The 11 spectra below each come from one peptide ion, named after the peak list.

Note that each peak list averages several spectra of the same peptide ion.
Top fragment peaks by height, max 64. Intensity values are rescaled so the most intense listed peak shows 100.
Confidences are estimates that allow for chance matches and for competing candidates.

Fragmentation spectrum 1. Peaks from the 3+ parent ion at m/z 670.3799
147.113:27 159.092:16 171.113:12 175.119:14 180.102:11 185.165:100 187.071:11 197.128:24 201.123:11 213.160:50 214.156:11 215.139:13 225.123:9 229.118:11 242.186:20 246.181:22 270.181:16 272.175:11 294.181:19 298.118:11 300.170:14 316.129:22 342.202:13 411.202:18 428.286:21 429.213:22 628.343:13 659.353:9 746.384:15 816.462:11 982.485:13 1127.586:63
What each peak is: 147.113 = y1, 159.092 = Imm-W, 185.165 = a2, 201.123 = internal LS, 213.160 = b2, 229.118 = internal VE, 242.186 = y2-H2O, 272.175 = internal WL-CO, 298.118 = internal EW-H2O, 300.170 = internal WL, 316.129 = internal EW, 342.202 = b3, 411.202 = internal EWL-H2O, 428.286 = y4, 429.213 = internal EWL, 628.343 = y12²⁺, 659.353 = y6, 746.384 = y7, 1127.586 = y11
Candidates, best first:
* IVEWLLKPGNLSC(+57.02)APAIK: 0.90
Calculated mass: 2008.1180 Da
Cleavages seen: 8 of 17
Source protein: HTH-type transcriptional regulator RpiR (rpiR, P0ACS7)
Order not shown by the fragments: I1-V2, W4-L6, P8-L11, C13-A14, P15-I17

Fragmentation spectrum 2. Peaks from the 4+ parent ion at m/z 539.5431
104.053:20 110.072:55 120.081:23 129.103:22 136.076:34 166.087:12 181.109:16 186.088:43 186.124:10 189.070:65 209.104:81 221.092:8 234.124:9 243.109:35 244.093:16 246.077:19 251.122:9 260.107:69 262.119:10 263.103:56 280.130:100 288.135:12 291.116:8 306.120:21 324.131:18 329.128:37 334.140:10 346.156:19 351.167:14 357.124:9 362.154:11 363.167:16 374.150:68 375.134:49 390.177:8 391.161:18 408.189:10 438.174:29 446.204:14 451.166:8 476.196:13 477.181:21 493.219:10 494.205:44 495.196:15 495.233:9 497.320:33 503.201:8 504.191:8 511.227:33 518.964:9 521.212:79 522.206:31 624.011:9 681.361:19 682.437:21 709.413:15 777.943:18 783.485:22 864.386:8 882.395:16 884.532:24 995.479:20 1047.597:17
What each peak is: 110.072 = Imm-H, 129.103 = y1-H2O, 136.076 = Imm-Y, 497.320 = y4, 518.964 = y14³⁺, 624.011 = y17³⁺, 681.361 = y19³⁺, 682.437 = y6, 709.413 = y13²⁺, 777.943 = y14²⁺, 783.485 = y7, 864.386 = b9-H2O, 882.395 = b9, 884.532 = y8, 995.479 = b10, 1047.597 = y9
Candidates, best first:
* IGDSDIHGSLIYTTGKPRPK: 0.99
Calculated mass: 2154.1433 Da
Cleavages seen: 11 of 19
Order not shown by the fragments: G2-D3, S4-I6, G8-S9, G15-K16, P17-K20

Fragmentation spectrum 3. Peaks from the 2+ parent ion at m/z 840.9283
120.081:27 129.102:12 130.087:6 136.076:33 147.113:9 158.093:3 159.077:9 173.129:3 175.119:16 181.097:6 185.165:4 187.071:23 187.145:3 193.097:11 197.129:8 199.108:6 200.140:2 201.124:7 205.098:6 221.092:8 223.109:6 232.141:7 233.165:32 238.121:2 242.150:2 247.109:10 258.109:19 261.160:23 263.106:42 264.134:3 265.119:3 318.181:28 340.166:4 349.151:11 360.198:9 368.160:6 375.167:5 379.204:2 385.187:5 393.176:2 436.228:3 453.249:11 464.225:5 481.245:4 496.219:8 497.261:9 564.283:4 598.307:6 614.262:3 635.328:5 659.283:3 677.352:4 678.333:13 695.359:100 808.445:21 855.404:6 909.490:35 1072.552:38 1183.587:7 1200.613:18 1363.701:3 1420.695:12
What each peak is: 120.081 = Imm-F, 136.076 = Imm-Y, 158.093 = y1-NH3, 175.119 = y1, 181.097 = internal PT-H2O, 193.097 = internal GY-CO, 199.108 = internal PT, 205.098 = internal FG, 221.092 = internal GY, 232.141 = y2, 233.165 = a2, 247.109 = internal YT-H2O, 261.160 = b2, 265.119 = internal YT, 318.181 = b3, 349.151 = internal GYQ, 360.198 = y3, 368.160 = internal FGY, 375.167 = internal QYT-H2O, 393.176 = internal QYT, 453.249 = a4, 464.225 = internal PTHQ, 481.245 = b4, 496.219 = internal FGYQ, 497.261 = y4, 598.307 = y5, 677.352 = y6-H2O, 678.333 = y6-NH3, 695.359 = y6, 808.445 = y7, 855.404 = b7-H2O, 909.490 = y8, 1072.552 = y9, 1183.587 = y10-NH3, 1200.613 = y10, 1420.695 = y12
Candidates, best first:
* IFGYQYTIPTHQGR: 0.99
Calculated mass: 1679.8420 Da
Cleavages seen: 12 of 13
Source protein: Tryptophanase (tnaA, P0A853)
Order not shown by the fragments: I1-F2

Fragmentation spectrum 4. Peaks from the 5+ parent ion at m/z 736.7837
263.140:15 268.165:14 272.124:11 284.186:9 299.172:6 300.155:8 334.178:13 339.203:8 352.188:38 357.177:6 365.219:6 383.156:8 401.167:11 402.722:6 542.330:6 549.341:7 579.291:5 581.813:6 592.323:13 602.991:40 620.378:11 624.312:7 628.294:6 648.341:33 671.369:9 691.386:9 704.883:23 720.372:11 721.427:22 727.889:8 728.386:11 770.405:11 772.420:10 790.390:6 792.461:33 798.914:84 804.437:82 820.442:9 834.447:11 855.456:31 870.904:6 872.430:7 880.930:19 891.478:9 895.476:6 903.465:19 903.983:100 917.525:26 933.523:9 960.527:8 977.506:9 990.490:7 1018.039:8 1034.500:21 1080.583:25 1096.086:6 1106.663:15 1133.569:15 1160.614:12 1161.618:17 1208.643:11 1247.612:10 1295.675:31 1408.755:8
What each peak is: 268.165 = internal PLG, 272.124 = internal GVD, 300.155 = internal LEG, 339.203 = b3-NH3, 357.177 = internal NLE, 401.167 = internal EGVD, 402.722 = y6²⁺, 542.330 = b5, 579.291 = y4, 602.991 = y15³⁺, 624.312 = b11²⁺, 648.341 = y10²⁺, 671.369 = b6, 704.883 = y11²⁺, 770.405 = y12²⁺, 772.420 = b7, 798.914 = y13²⁺, 804.437 = y6, 855.456 = y14²⁺, 880.930 = b16²⁺, 895.476 = y15-NH3²⁺, 903.465 = b8, 903.983 = y15²⁺, 917.525 = y7, 960.527 = y16²⁺, 1018.039 = y17²⁺, 1034.500 = b9, 1080.583 = y8, 1096.086 = y19²⁺, 1133.569 = b10, 1160.614 = y20²⁺, 1208.643 = y9, 1247.612 = b11, 1295.675 = y10, 1408.755 = y11
Candidates, best first:
* IKNSVETMMVNLEGVDIPLGMISQYLPKQFER: 0.99
Calculated mass: 3678.8823 Da
Cleavages seen: 22 of 31
Source protein: D-tagatose-1,6-bisphosphate aldolase subunit GatZ (gatZ, P0C8J8)
Order not shown by the fragments: I1-V5, G14-V15, P27-K28, Q29-R32

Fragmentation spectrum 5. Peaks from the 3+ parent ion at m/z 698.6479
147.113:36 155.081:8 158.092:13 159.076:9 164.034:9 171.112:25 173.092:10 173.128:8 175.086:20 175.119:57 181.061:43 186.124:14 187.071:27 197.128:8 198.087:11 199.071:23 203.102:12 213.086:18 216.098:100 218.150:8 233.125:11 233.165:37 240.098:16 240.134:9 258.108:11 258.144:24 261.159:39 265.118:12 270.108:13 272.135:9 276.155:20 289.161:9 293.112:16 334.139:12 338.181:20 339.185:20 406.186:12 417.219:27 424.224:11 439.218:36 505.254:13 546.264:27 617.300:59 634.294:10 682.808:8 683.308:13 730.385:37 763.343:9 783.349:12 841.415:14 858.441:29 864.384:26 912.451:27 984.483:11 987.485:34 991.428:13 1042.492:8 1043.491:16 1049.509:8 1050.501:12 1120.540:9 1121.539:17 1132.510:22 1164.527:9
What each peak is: 158.092 = y1-NH3, 171.112 = b2, 175.119 = y1, 406.186 = y3, 505.254 = y4, 634.294 = y5, 682.808 = y12²⁺, 763.343 = y6, 864.384 = y7, 1049.509 = y9, 1120.540 = y10
Candidates, best first:
* IGETEAEN(+0.98)EAGKTEEVC(+57.02)AR: 0.90
Calculated mass: 2092.9219 Da
Cleavages seen: 10 of 18
Source protein: Triosephosphate isomerase (tpiA, P0A858)
Order not shown by the fragments: I1-G2, E3-E7, N8-E9, G11-K12, C17-A18

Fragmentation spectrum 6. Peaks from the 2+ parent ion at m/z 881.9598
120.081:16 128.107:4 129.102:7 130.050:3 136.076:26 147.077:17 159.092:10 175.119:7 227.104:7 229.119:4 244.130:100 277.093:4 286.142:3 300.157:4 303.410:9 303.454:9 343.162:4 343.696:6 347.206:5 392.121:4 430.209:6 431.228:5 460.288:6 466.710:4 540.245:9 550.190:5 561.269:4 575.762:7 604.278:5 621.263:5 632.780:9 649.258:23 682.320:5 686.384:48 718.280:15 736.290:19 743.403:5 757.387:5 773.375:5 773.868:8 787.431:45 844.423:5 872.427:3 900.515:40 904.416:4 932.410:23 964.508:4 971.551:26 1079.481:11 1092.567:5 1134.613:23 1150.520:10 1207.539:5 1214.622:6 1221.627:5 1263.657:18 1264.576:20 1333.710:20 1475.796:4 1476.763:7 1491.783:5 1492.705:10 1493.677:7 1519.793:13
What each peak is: 130.050 = y1-NH3, 147.077 = y1, 159.092 = Imm-W, 227.104 = y2-NH3, 244.130 = y2, 286.142 = internal ADV, 300.157 = b3, 430.209 = y3, 964.508 = b9, 1092.567 = b10, 1333.710 = b12, 1491.783 = a13, 1519.793 = b13
Candidates, best first:
* IADVVESLHQQLWPQ: 0.90
Calculated mass: 1761.9050 Da
Cleavages seen: 6 of 14
Order not shown by the fragments: I1-D3, V4-H9, Q11-L12

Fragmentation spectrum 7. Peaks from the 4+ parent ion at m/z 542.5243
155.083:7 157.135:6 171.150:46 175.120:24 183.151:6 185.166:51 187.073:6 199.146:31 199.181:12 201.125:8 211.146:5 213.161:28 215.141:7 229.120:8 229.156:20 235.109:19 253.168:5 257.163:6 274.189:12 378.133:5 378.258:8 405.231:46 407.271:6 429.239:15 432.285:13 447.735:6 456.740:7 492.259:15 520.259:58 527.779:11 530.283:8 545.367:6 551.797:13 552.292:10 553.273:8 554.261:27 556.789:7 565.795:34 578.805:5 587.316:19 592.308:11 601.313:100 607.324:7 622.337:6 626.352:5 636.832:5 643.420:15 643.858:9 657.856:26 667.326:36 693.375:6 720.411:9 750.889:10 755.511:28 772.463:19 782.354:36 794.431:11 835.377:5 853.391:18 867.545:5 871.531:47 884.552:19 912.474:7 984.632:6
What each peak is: 175.120 = y1, 187.073 = internal AD, 253.168 = b2-NH3, 257.163 = y2-NH3, 274.189 = y2, 378.133 = internal DFD, 405.231 = y3, 447.735 = b7-H2O²⁺, 456.740 = b7²⁺, 520.259 = y4, 556.789 = b9-H2O²⁺, 565.795 = b9²⁺, 592.308 = b10-H2O²⁺, 601.313 = b10²⁺, 657.856 = b11²⁺, 667.326 = y5, 693.375 = b12²⁺, 750.889 = b13²⁺, 782.354 = y6, 835.377 = y7-H2O, 853.391 = y7, 912.474 = b7
Candidates, best first:
* IRFKDHDFAAIADFDMVR: 0.99
Calculated mass: 2166.0680 Da
Cleavages seen: 10 of 17
Source protein: Purine nucleoside phosphorylase DeoD-type (deoD, P0ABP8)
Order not shown by the fragments: I1-D7, F8-A9

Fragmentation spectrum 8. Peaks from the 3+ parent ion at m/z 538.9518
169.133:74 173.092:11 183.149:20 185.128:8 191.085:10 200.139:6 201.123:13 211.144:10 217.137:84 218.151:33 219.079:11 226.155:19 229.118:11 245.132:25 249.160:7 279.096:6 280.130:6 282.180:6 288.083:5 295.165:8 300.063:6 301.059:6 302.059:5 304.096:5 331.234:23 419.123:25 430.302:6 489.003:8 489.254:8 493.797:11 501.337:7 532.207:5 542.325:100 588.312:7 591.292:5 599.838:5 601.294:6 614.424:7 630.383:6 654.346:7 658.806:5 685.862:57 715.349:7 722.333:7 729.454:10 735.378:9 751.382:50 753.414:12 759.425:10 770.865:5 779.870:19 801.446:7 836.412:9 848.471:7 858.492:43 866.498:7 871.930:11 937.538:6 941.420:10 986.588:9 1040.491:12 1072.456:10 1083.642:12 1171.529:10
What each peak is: 185.128 = internal LA, 200.139 = y2-H2O, 201.123 = y2-NH3, 217.137 = a2, 218.151 = y2, 226.155 = internal PK, 229.118 = internal DL, 245.132 = b2, 288.083 = internal GDD, 304.096 = internal MGD, 331.234 = y3, 419.123 = internal MGDD, 430.302 = y4, 493.797 = y9²⁺, 501.337 = y5, 532.207 = b5, 542.325 = y10²⁺, 599.838 = y11²⁺, 614.424 = y6, 654.346 = internal PKEDLA, 685.862 = y13²⁺, 729.454 = y7, 751.382 = y14²⁺, 858.492 = y8, 986.588 = y9, 1083.642 = y10
Candidates, best first:
* IMGDDPKEDLAVLAK: 0.99
Calculated mass: 1613.8335 Da
Cleavages seen: 12 of 14
Source protein: Inner membrane lipoprotein DcrB (dcrB, P0AEE1)
Order not shown by the fragments: G3-D4, A14-K15

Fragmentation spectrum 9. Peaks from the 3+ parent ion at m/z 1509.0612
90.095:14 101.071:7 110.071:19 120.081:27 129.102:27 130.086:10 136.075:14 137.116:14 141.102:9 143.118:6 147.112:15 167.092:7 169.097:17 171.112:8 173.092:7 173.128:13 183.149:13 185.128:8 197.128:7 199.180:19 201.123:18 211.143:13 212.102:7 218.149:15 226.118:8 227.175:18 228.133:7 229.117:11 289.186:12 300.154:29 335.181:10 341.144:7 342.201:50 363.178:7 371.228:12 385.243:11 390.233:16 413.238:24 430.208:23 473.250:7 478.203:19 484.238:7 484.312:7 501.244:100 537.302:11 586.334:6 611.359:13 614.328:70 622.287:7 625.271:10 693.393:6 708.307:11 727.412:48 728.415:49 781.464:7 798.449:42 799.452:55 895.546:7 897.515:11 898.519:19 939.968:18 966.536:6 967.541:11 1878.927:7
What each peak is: 110.071 = Imm-H, 120.081 = Imm-F, 129.102 = y1-H2O, 130.086 = y1-NH3, 136.075 = Imm-Y, 147.112 = y1, 199.180 = a2, 201.123 = y2-NH3, 218.149 = y2, 226.118 = internal PAG, 227.175 = b2, 289.186 = y3, 300.154 = internal LDA, 341.144 = internal PNE, 342.201 = b3, 363.178 = internal PAGH, 385.243 = a4, 390.233 = y4, 413.238 = b4, 478.203 = internal PAGHD, 537.302 = y5, 625.271 = internal PAGHDF, 693.393 = y7, 939.968 = y17²⁺, 1878.927 = y17
Candidates, best first:
* ILDAVPAGHDFTPLMTC(+57.02)YLTDSLDPNELERGFNEGVFTAAK: 0.90
Calculated mass: 4524.1618 Da
Cleavages seen: 10 of 40
Source protein: Dihydroorotase (pyrC, P05020)
Order not shown by the fragments: V5-D24, P25-E34, G35-V36

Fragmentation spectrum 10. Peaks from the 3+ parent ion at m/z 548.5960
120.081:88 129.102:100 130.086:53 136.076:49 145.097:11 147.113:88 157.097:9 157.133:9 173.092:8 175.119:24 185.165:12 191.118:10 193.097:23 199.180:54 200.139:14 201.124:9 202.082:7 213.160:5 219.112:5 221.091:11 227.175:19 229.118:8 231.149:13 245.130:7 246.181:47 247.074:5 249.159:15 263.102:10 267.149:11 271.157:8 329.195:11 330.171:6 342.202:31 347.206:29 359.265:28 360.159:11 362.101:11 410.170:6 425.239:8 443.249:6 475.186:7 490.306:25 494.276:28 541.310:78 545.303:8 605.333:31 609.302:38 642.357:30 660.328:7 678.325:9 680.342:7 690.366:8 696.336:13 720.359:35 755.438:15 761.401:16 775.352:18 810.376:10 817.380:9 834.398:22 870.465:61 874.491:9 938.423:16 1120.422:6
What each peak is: 120.081 = Imm-F, 129.102 = y1-H2O, 130.086 = y1-NH3, 147.113 = y1, 185.165 = internal LV-CO, 191.118 = internal AF-CO, 200.139 = b2, 202.082 = internal SN, 213.160 = internal LV, 219.112 = internal AF, 245.130 = internal ML, 246.181 = y2, 247.074 = internal DM, 263.102 = internal FD, 329.195 = b3-H2O, 347.206 = b3, 359.265 = y3, 360.159 = internal DML, 362.101 = internal DDM, 410.170 = internal FFD, 475.186 = internal DDML, 490.306 = y4, 494.276 = b4, 605.333 = y5, 609.302 = b5, 678.325 = b6-H2O, 696.336 = b6, 720.359 = y6, 810.376 = b7, 817.380 = y7-NH3, 834.398 = y7
Candidates, best first:
* KAFFDSNNDDMLVK: 0.99
Calculated mass: 1642.7661 Da
Cleavages seen: 12 of 13
Source protein: Putative glycosyltransferase WbbK (wbbK, P37751)
Order not shown by the fragments: K1-A2

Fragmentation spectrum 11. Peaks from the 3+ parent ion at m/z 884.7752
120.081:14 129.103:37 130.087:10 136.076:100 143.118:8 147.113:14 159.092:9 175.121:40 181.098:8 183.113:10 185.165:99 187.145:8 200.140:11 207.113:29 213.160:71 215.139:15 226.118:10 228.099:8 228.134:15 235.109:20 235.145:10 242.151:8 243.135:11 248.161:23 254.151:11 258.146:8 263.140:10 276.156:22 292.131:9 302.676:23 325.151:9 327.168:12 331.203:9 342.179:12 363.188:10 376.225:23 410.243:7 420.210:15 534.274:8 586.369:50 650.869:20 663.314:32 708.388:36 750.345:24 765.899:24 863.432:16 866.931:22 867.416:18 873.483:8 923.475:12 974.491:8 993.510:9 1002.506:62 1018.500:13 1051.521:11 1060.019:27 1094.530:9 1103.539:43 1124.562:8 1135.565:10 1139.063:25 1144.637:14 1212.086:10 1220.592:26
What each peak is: 136.076 = Imm-Y, 175.121 = y1, 185.165 = a2, 187.145 = internal TL-CO, 207.113 = internal YA-CO, 213.160 = b2, 215.139 = internal TL, 235.109 = internal YA, 235.145 = internal VY-CO, 242.151 = internal IQ, 263.140 = internal VY, 376.225 = b3, 586.369 = y5, 650.869 = y12²⁺, 708.388 = y13²⁺, 765.899 = y14²⁺, 866.931 = y16²⁺, 873.483 = y8, 923.475 = y17²⁺, 993.510 = y19-H2O²⁺, 1002.506 = y19²⁺, 1060.019 = y20²⁺, 1094.530 = y21-H2O²⁺, 1103.539 = y21²⁺, 1139.063 = y22²⁺, 1144.637 = y11, 1212.086 = y23-NH3²⁺, 1220.592 = y23²⁺
Candidates, best first:
* IVYASN(+0.98)GTLSDDDRASLATDIQGLR: 0.99
Calculated mass: 2651.3039 Da
Cleavages seen: 14 of 24
Source protein: Flagellar hook-associated protein 3 (flgL, P29744)
Order not shown by the fragments: I1-V2, G7-T8, S10-D11, A15-L17, A18-D20, I21-L24

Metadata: This one is from Escherichia coli. The method of fragmentation was HCD.